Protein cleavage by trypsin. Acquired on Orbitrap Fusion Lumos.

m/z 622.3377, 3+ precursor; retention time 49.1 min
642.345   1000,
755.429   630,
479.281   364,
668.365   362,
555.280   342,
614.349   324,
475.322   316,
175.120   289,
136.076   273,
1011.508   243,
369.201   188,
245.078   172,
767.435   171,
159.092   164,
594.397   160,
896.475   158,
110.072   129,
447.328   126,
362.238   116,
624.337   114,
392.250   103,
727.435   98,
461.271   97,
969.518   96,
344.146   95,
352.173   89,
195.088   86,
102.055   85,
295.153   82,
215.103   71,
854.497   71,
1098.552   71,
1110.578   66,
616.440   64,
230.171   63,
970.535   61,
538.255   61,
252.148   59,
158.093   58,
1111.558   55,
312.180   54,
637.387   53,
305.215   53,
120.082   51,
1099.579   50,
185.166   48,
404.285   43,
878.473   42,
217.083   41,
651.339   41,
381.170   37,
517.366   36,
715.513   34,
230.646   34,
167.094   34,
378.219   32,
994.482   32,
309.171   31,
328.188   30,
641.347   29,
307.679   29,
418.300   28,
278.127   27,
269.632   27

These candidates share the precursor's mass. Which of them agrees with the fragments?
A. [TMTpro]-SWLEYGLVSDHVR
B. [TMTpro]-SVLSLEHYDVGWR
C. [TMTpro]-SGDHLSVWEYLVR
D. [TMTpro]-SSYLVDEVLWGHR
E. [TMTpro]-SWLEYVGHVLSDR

D. The matched b and y ions number 2 for A, 2 for B, 2 for C, 15 for D and 2 for E.

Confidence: confident
Ion assignments: b3 642.345, b4 755.429, b2 479.281, y5 668.365, y4 555.280, a3 614.349, y1 175.120, immonium Y 136.076, y8 1011.508, y3 369.201, internal DE 245.078, y6 767.435, immonium W 159.092, y7 896.475, immonium H 110.072, b3-H2O 624.337, b1 392.250, a4 727.435, b2-H2O 461.271, b6 969.518, internal VDE 344.146, y3-NH3 352.173, internal GH 195.088, immonium E 102.055, y2-NH3 295.153, internal VD 215.103, b5 854.497, y9 1110.578, y4-NH3 538.255, y1-NH3 158.093, y2 312.180, whole tag 305.215, y7-H2O 878.473, internal DE-CO 217.083, y5-NH3 651.339, internal WGH 381.170, internal GH-CO 167.094, y8-NH3 994.482, internal LVD 328.188, y4-NH3++ 269.632